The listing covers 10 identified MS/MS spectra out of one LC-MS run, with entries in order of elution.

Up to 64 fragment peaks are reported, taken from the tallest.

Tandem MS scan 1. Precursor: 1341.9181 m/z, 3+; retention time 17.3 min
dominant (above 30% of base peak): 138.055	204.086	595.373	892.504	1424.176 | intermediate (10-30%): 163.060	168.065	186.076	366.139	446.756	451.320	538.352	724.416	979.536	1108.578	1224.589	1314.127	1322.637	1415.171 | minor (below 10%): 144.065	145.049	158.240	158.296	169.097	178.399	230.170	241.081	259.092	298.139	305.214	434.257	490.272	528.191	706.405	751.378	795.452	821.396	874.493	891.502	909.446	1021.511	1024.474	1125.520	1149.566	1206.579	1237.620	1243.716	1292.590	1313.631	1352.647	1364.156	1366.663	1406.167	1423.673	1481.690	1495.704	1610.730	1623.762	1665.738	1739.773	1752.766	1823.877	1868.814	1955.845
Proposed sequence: (+304.21)-EN(+1378.48)GTDTVQEEEESPAEGSK(+304.21) isolated at M+1
Confidence: 90%
PTMs: a TMTpro tag on the N-terminus, an N-glycan of composition HexNAc2Hex6 on N2 and a TMTpro tag on K19
Matched intensity: 80%
Source protein: Hypoxia up-regulated protein 1 (HYOU1, Q9Y4L1)
Taxon: Homo sapiens
Neutral mass: 4022.732 Da (M+1 peak)
Annotated peaks: y1 +K(+304.21) at 451.320; y2 +S at 538.352; y3 +G at 595.373; y4 +E at 724.416; y5 +A at 795.452; y6 +P at 892.504; y6++ at 446.756; y7 +S at 979.536; y7++ at 490.272; y8 +E at 1108.578; y9 +E at 1237.620; y10 +E at 1366.663; y11 +E at 1495.704; y12 +Q at 1623.762; y14 +TV at 1823.877; b1 +(+304.21)-E at 434.257; b5 at 821.396; b7 +TV at 1021.511; b8 +Q at 1149.566; b12 at 1665.738; b13 +S at 1752.766; y4-H2O at 706.405; y6-H2O at 874.493; ox HexNAc fragment at 138.055; ox HexNAc fragment at 144.065; ox HexNAc-2H2O at 168.065; ox HexNAc-H2O at 186.076; ox HexNAc at 204.086; ox HexHexNAc at 366.139; ox Hex2HexNAc at 528.191; Y4+++ at 1125.520; Y0++ at 1322.637; Y1++ at 1424.176; internal PA at 169.097; internal EE-H2O at 241.081; internal EE at 259.092; internal PAE at 298.139; intact tag at 305.214

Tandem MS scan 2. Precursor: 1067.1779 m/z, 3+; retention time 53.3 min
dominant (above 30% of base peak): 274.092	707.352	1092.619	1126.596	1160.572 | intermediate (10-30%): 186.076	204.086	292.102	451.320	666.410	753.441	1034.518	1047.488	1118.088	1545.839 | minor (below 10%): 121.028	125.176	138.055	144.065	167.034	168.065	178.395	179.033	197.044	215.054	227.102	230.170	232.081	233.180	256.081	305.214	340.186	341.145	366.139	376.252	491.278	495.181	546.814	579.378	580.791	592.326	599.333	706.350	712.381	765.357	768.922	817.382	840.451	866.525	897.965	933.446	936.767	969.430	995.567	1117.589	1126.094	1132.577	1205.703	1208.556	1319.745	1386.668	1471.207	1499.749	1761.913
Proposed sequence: (+304.21)-ADTDPENLPEISSQK(+304.21), carrying O-linked sugar of composition HexNAc1Hex1NeuAc2 (+947.323 Da) at an undetermined site
Confidence: 90%
Neutral mass: 3198.512 Da
Annotated peaks: y1 +K(+304.21) at 451.320; y2 +Q at 579.378; y3 +S at 666.410; y4 +S at 753.441; y5 +I at 866.525; y6 +E at 995.567; y7 +P at 1092.619; y7++ at 546.814; y8 +L at 1205.703; y9 +N at 1319.745; y11 +PE at 1545.839; y13 +TD at 1761.913; b1 +(+304.21)-A at 376.252; b2 +D at 491.278; b3 +T at 592.326; b4 +D at 707.352; b6 +PE at 933.446; b7 +N at 1047.488; b8 +L at 1160.572; b10 +PE at 1386.668; b11 +I at 1499.749; a8 at 1132.577; ox HexNAc fragment at 138.055; ox HexNAc fragment at 144.065; ox HexNAc-2H2O at 168.065; ox HexNAc-H2O at 186.076; ox HexNAc at 204.086; ox NeuAc-H2O at 274.092; ox NeuAc at 292.102; ox HexHexNAc at 366.139; Y0++ at 1126.596; internal PE at 227.102; internal LPE at 340.186; internal PEN at 341.145; intact tag at 305.214

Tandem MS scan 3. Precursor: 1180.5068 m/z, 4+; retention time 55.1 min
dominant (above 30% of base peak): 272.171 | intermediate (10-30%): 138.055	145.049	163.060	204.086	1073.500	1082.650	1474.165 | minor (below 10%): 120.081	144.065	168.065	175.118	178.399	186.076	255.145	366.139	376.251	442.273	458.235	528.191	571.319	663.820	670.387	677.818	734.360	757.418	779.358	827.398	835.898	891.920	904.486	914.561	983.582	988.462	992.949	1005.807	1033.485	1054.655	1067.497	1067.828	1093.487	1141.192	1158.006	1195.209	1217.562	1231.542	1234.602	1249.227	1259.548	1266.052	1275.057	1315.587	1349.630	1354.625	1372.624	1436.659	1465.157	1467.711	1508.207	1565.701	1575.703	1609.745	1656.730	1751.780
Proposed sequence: (+304.21)-HNN(+1702.58)DTQHIWESDSNEFSVIADPR isolated at M+1
Confidence: 90%
PTMs: a TMTpro tag on the N-terminus and an N-glycan of composition HexNAc2Hex8 on N3
Matched intensity: 64%
Source protein: Endoplasmin (HSP90B1, P14625)
Taxon: Homo sapiens
Neutral mass: 4717.998 Da (M+1 peak)
Annotated peaks: y1 +R at 175.118; y2 +P at 272.171; y4 +AD at 458.235; y5 +I at 571.319; y6 +V at 670.387; y7 +S at 757.418; y8 +F at 904.486; y11 +SNE at 1234.602; y12 +D at 1349.630; y13 +S at 1436.659; y14 +E at 1565.701; y15 +W at 1751.780; b1 +(+304.21)-H at 442.273; b21++ at 1372.624; y2-NH3 at 255.145; y17-NH3++ at 992.949; ox HexNAc fragment at 138.055; ox HexNAc fragment at 144.065; ox HexNAc-2H2O at 168.065; ox HexNAc-H2O at 186.076; ox HexNAc at 204.086; ox HexHexNAc at 366.139; ox Hex2HexNAc at 528.191; Y0+++ at 1005.807; Y1+++ at 1073.500; Y2+++ at 1141.192; Y3+++ at 1195.209; Y4+++ at 1249.227; Y0++ at 1508.207; Y1++ at 1609.745; immonium F at 120.081

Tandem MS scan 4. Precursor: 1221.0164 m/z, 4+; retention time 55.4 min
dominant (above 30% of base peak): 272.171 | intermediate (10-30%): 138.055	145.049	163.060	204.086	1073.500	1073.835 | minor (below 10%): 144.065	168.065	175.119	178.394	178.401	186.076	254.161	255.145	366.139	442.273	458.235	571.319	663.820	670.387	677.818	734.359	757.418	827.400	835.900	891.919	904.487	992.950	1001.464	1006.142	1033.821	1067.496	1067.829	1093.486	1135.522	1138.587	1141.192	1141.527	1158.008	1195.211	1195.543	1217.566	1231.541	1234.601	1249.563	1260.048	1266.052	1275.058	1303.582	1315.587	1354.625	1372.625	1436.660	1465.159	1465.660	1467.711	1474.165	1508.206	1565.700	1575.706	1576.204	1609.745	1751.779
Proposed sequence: (+304.21)-HNN(+1864.63)DTQHIWESDSNEFSVIADPR isolated at M+1
Confidence: 90%
PTMs: a TMTpro tag on the N-terminus and an N-glycan of composition HexNAc2Hex9 on N3
Matched intensity: 71%
Source protein: Endoplasmin (HSP90B1, P14625)
Taxon: Homo sapiens
Neutral mass: 4880.036 Da (M+1 peak)
Annotated peaks: y1 +R at 175.119; y2 +P at 272.171; y4 +AD at 458.235; y5 +I at 571.319; y6 +V at 670.387; y7 +S at 757.418; y8 +F at 904.487; y11 +SNE at 1234.601; y13 +SD at 1436.660; y14 +E at 1565.700; y15 +W at 1751.779; y17++ +HI at 1001.464; b1 +(+304.21)-H at 442.273; b21++ at 1372.625; y2-H2O at 254.161; y2-NH3 at 255.145; y11-NH3 at 1217.566; y17-NH3++ at 992.950; ox HexNAc fragment at 138.055; ox HexNAc fragment at 144.065; ox HexNAc-2H2O at 168.065; ox HexNAc-H2O at 186.076; ox HexNAc at 204.086; ox HexHexNAc at 366.139; Y1+++ at 1073.500; Y2+++ at 1141.192; Y3+++ at 1195.211; Y0++ at 1508.206; Y1++ at 1609.745; Y1+++ isotope at 1073.835; Y2+++ isotope at 1141.527; Y3+++ isotope at 1195.543

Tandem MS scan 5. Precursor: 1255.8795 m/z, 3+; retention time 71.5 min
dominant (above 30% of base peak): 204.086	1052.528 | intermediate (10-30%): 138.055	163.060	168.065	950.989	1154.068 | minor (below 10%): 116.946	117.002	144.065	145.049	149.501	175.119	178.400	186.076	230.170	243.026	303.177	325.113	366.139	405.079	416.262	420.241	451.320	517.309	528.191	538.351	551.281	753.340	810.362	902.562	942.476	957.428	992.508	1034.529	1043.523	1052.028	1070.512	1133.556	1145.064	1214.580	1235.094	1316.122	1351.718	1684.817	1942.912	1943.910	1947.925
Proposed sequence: (+304.21)-DMSDGFISN(+1864.63)LTIQR
Confidence: 90%
PTMs: a TMTpro tag on the N-terminus and an N-glycan of composition HexNAc2Hex9 on N9
Precursor error: +3.7 ppm
Matched intensity: 73%
Source protein: Prolyl 4-hydroxylase subunit alpha-1 (P4HA1, P13674)
Taxon: Homo sapiens
Neutral mass: 3764.617 Da
Annotated peaks: y1 +R at 175.119; y2 +Q at 303.177; y3 +I at 416.262; y4 +T at 517.309; b1 +(+304.21)-D at 420.241; b2 +M at 551.281; b4 +SD at 753.340; b5 +G at 810.362; b6 +F at 957.428; b7 +I at 1070.512; ox HexNAc fragment at 138.055; ox HexNAc fragment at 144.065; ox HexNAc-2H2O at 168.065; ox HexNAc-H2O at 186.076; ox HexNAc at 204.086; ox HexHexNAc at 366.139; ox Hex2HexNAc at 528.191; Y0++ at 950.989; Y1++ at 1052.528; Y2++ at 1154.068; Y3++ at 1235.094; Y4++ at 1316.122

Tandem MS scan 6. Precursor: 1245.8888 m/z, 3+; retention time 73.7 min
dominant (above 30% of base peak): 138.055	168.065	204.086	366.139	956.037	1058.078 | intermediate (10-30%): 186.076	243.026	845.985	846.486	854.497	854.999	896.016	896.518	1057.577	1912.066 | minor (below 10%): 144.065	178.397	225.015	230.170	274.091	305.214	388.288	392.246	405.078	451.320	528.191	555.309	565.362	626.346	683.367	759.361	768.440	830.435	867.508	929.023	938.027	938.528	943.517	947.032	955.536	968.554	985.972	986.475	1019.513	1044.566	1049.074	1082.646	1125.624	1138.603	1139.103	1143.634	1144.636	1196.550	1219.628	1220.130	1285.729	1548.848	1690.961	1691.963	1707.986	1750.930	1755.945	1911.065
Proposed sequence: (+304.21)-SYAGFLTVNK(+304.21) plus an N-glycan near 2027 Da; its composition is open, taking the precursor as the M+1 isotope peak
Confidence: 90%
Neutral mass: 3734.645 Da
Annotated peaks: y1 +K(+304.21) at 451.320; y2 +N at 565.362; y7 at 1082.646; b1 +(+304.21)-S at 392.246; b2 +Y at 555.309; b3 +A at 626.346; b4 +G at 683.367; b5 +F at 830.435; b6 +L at 943.517; b7 +T at 1044.566; b8 +V at 1143.634; b8-H2O at 1125.624; ox HexNAc fragment at 138.055; ox HexNAc fragment at 144.065; ox HexNAc-2H2O at 168.065; ox HexNAc-H2O at 186.076; ox HexNAc at 204.086; ox HexHexNAc at 366.139; ox Hex2HexNAc at 528.191; Y0++ at 854.497; Y1++ at 956.037; Y2++ at 1057.577; Y3++ at 1138.603; Y4++ at 1219.628; Y0 at 1707.986; Y1 at 1911.065; intact tag at 305.214; Y0++ isotope at 854.999; Y2++ isotope at 1058.078; Y3++ isotope at 1139.103; b8 isotope at 1144.636; Y4++ isotope at 1220.130; Y1 isotope at 1912.066

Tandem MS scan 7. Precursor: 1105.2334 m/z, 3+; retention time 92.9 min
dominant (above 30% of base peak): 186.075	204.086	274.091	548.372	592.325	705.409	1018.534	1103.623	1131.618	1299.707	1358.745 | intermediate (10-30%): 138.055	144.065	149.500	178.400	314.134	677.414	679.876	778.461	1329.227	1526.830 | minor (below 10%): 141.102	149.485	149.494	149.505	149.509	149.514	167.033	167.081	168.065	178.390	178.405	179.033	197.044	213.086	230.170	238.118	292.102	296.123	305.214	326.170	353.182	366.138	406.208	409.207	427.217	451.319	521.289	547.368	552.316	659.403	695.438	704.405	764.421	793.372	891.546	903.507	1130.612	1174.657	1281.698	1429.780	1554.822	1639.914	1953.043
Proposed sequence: (+304.21)-SEALPTDLPAPSAPDLTEPK(+304.21) and O-linked sugar of composition HexNAc1Hex1NeuAc1 (+656.228 Da), position not fixed by the fragments
Confidence: 90%
Neutral mass: 3312.678 Da
Annotated peaks: y1 +K(+304.21) at 451.319; y2 +P at 548.372; y3 +E at 677.414; y4 +T at 778.461; y5 +L at 891.546; y7 +PD at 1103.623; y7++ at 552.316; y8 +A at 1174.657; y10 +PS at 1358.745; y10++ at 679.876; y11 +A at 1429.780; y12 +P at 1526.830; y13 +L at 1639.914; y16 +PTD at 1953.043; b2 +(+304.21)-SE at 521.289; b3 +A at 592.325; b4 +L at 705.409; b6 +PT at 903.507; b7 +D at 1018.534; b8 +L at 1131.618; b10 +PA at 1299.707; b13 +PSA at 1554.822; y3-H2O at 659.403; b10-H2O at 1281.698; ox HexNAc fragment at 138.055; ox HexNAc fragment at 144.065; ox HexNAc-2H2O at 168.065; ox HexNAc-H2O at 186.075; ox HexNAc at 204.086; ox NeuAc-H2O at 274.091; ox NeuAc at 292.102; ox HexHexNAc at 366.138; Y0++ at 1329.227; internal PD at 213.086; internal PTD-H2O at 296.123; internal PTD at 314.134; internal DLP at 326.170; internal PAPS at 353.182; internal LPTD at 427.217; intact tag at 305.214

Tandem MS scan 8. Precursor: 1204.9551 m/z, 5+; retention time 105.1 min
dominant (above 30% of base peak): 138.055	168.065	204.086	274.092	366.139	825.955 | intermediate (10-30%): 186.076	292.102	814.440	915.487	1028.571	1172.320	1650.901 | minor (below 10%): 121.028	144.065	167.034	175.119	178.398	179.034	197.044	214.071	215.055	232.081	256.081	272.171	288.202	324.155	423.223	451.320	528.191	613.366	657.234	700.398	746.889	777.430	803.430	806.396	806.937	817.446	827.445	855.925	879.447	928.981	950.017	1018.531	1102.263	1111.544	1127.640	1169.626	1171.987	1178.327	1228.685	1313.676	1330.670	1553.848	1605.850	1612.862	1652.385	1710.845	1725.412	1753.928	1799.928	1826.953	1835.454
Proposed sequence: (+304.21)-RSN(+2919.04)YTPITNVPPEVTVLTNSPVELR isolated at M+1
Confidence: 90%
PTMs: a TMTpro tag on the N-terminus and an N-glycan of composition HexNAc6Hex6Fuc1NeuAc2 on N3
Matched intensity: 82%
Source protein: HLA class II histocompatibility antigen, DR alpha chain (HLA-DRA, P01903)
Taxon: Homo sapiens
Neutral mass: 6019.739 Da (M+1 peak)
Annotated peaks: y1 +R at 175.119; y2 +L at 288.202; y5 +PVE at 613.366; y6 +S at 700.398; y7 +N at 814.440; y8 +T at 915.487; y9 +L at 1028.571; y10 +V at 1127.640; y11 +T at 1228.685; y14 +PEV at 1553.848; y14++ at 777.430; y15 +P at 1650.901; y15++ at 825.955; y15-NH3++ at 817.446; ox HexNAc fragment at 138.055; ox HexNAc fragment at 144.065; ox HexNAc-2H2O at 168.065; ox HexNAc-H2O at 186.076; ox HexNAc at 204.086; ox NeuAc-H2O at 274.092; ox NeuAc at 292.102; ox HexHexNAc at 366.139; ox Hex2HexNAc at 528.191; ox HexHexNAcNeuAc at 657.234; Y2+++ at 1169.626; Y1++ at 1652.385; Y1+Fuc++ at 1725.412; Y2++ at 1753.928; Y2+Fuc++ at 1826.953; internal PPE at 324.155; internal VPPE at 423.223

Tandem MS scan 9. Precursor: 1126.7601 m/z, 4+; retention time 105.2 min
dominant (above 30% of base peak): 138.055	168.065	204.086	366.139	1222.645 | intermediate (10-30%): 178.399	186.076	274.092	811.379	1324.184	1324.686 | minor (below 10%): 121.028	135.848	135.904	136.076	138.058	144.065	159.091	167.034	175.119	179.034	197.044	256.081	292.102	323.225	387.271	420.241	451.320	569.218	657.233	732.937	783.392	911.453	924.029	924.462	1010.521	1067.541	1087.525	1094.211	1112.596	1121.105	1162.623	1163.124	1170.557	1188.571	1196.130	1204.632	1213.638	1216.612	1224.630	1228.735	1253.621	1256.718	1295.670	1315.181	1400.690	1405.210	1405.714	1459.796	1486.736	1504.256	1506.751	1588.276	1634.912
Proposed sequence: (+304.21)-DFEDLYTPVN(+2262.81)GSIVIVR
Confidence: 90%
PTMs: a TMTpro tag on the N-terminus and an N-glycan of composition HexNAc5Hex5Fuc1NeuAc1 on N10
Precursor error: -1.0 ppm
Matched intensity: 82%
Source protein: Transferrin receptor protein 1 (TFRC, P02786)
Taxon: Homo sapiens
Neutral mass: 4503.011 Da
Annotated peaks: y1 +R at 175.119; y3 +IV at 387.271; b1 +(+304.21)-D at 420.241; b4 +FED at 811.379; b5 +L at 924.462; b6 +Y at 1087.525; b7 +T at 1188.571; b7-H2O at 1170.557; ox HexNAc fragment at 138.055; ox HexNAc fragment at 144.065; ox HexNAc-2H2O at 168.065; ox HexNAc-H2O at 186.076; ox HexNAc at 204.086; ox NeuAc-H2O at 274.092; ox NeuAc at 292.102; ox HexHexNAc at 366.139; ox HexHexNAcNeuAc at 657.233; Y0++ at 1121.105; Y1++ at 1222.645; Y1+Fuc++ at 1295.670; Y2++ at 1324.184; Y3++ at 1405.210; immonium Y at 136.076; Y2++ isotope at 1324.686; Y3++ isotope at 1405.714

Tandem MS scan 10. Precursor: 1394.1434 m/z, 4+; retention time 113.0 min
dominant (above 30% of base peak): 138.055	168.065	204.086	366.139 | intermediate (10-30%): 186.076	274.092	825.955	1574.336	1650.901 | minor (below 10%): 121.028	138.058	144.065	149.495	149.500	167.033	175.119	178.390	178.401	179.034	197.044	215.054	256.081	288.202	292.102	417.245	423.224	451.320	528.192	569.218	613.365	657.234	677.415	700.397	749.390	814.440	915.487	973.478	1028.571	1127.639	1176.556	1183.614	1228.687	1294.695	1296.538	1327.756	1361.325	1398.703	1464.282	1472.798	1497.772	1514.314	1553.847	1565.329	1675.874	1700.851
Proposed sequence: (+304.21)-SNYTPITNVPPEVTVLTNSPVELR carrying about 2629 Da of N-glycan of unsettled composition
Confidence: 90%
Neutral mass: 5572.544 Da
Annotated peaks: y1 +R at 175.119; y2 +L at 288.202; y3 +E at 417.245; y5 +PV at 613.365; y6 +S at 700.397; y7 +N at 814.440; y8 +T at 915.487; y9 +L at 1028.571; y10 +V at 1127.639; y11 +T at 1228.687; y12 +V at 1327.756; y14 +PE at 1553.847; y15 +P at 1650.901; y15++ at 825.955; b9 at 1294.695; ox HexNAc fragment at 138.055; ox HexNAc fragment at 144.065; ox HexNAc-2H2O at 168.065; ox HexNAc-H2O at 186.076; ox HexNAc at 204.086; ox HexHexNAc at 366.139; ox Hex2HexNAc at 528.192; Y0++ at 1472.798; Y1++ at 1574.336; Y2++ at 1675.874; internal VPPE at 423.224

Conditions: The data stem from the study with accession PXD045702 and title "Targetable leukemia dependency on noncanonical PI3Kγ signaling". The sample was sourced from Homo sapiens. Protein cleavage by trypsin. Acquisition: HCD on Orbitrap Fusion Lumos.